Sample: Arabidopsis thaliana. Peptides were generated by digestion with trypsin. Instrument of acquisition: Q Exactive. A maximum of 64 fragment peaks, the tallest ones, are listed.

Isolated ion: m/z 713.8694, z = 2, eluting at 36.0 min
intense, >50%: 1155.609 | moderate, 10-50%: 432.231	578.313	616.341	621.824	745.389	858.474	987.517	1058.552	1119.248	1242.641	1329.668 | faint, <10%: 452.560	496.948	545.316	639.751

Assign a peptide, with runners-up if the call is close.
1) PSSPAELEALMGPK: 99%

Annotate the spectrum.
| m/z | ion |
|---|---|
| 432.231 | y4 |
| 545.316 | y5 |
| 616.341 | y6 |
| 745.389 | y7 |
| 858.474 | y8 |
| 987.517 | y9 |
| 1058.552 | y10 |
| 1155.609 | y11 |
| 578.313 | y11++ |
| 1242.641 | y12 |
| 621.824 | y12++ |
| 1329.668 | y13 |

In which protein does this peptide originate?
Glycine cleavage system H protein 3, mitochondrial (GDH3, Q9LQL0), residues 140 to 153; the same sequence is also encoded elsewhere (other genes: 1).